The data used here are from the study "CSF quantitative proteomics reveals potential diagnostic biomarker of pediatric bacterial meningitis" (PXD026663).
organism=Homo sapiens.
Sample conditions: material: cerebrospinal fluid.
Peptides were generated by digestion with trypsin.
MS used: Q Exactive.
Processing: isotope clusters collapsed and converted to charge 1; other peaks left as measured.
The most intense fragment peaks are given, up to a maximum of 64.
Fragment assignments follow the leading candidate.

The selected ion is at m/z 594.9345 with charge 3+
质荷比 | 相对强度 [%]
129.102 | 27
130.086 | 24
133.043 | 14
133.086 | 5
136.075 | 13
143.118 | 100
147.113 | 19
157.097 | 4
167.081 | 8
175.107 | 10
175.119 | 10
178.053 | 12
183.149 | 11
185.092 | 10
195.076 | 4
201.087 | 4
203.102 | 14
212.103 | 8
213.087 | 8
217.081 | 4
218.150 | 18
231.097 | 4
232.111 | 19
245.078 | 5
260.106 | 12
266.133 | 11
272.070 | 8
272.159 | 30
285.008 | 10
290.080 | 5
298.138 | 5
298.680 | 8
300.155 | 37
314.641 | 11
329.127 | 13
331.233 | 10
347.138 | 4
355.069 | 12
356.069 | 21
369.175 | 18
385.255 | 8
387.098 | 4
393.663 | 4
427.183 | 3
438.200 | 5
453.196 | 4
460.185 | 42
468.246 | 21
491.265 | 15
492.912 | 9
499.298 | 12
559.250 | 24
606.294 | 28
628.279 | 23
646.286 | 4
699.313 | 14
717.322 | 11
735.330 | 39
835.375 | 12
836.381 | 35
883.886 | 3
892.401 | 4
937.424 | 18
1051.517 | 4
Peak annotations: 147.11 = y1 +K; 218.15 = y2 +A; 331.23 = y3 +I; 491.27 = y4 +C[Carbamidomethyl]; 606.29 = y5 +D; 735.33 = y6 +E; 836.38 = y7 +T; 937.42 = y8 +T; 300.16 = b2 +[Carbamidomethyl]-IE; 460.19 = b3 +C[Carbamidomethyl]; 559.25 = b4 +V; 646.29 = b5 +S; 717.32 = b6 +A; 129.10 = y1-H2O; 130.09 = y1-NH3; 628.28 = b5-H2O; 699.31 = b6-H2O; 143.12 = a1; 272.16 = a2; 175.11 = TT-CO internal; 185.09 = TT-H2O internal; 201.09 = AE internal; 203.10 = TT internal; 213.09 = ET-H2O internal; 217.08 = ED-CO internal; 231.10 = ET internal; 232.11 = C[Carbamidomethyl]V-CO internal; 245.08 = ED internal; 260.11 = C[Carbamidomethyl]V internal; 272.07 = EC[Carbamidomethyl]-H2O internal; 290.08 = EC[Carbamidomethyl] internal; 329.13 = C[Carbamidomethyl]VS-H2O internal; 347.14 = C[Carbamidomethyl]VS internal; 133.04 = Imm-C(cam)
Best candidate: [Carbamidomethyl]-IEC[Carbamidomethyl]VSAETTEDC[Carbamidomethyl]IAK - 0.70; IE[Carbamidomethyl]C[Carbamidomethyl]VSAETTEDC[Carbamidomethyl]IAK - 0.05